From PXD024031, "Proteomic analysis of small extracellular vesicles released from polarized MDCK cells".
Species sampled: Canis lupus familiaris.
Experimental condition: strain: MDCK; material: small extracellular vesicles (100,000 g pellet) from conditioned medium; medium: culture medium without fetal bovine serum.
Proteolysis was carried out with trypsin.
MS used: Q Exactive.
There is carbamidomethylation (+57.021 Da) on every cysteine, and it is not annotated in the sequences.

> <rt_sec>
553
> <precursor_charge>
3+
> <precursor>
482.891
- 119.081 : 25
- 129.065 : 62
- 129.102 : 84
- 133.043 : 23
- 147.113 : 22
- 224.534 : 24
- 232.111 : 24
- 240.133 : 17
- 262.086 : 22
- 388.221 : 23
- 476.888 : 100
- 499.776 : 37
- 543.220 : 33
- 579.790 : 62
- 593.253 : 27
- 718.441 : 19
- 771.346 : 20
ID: QCCGTRPQAPSGK
Assignment confidence: probable, 90%
Close rivals: none
Modified residues: only the fixed ones | Theoretical neutral mass: 1445.6504 Da | Share of listed intensity explained: 56% | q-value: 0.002 | Protein match: Solute carrier family 30 member 1 (SLC30A1, A0A8C0NB42) | Species: Canis lupus | Neutral mass: 1445.651 Da
Peak annotations: 129.102: y1-H2O, 133.043: C(cam) immonium, 147.113: y1, 388.221: y4, 476.888: prec-H2O^3, 499.776: y10^2, 579.790: y11^2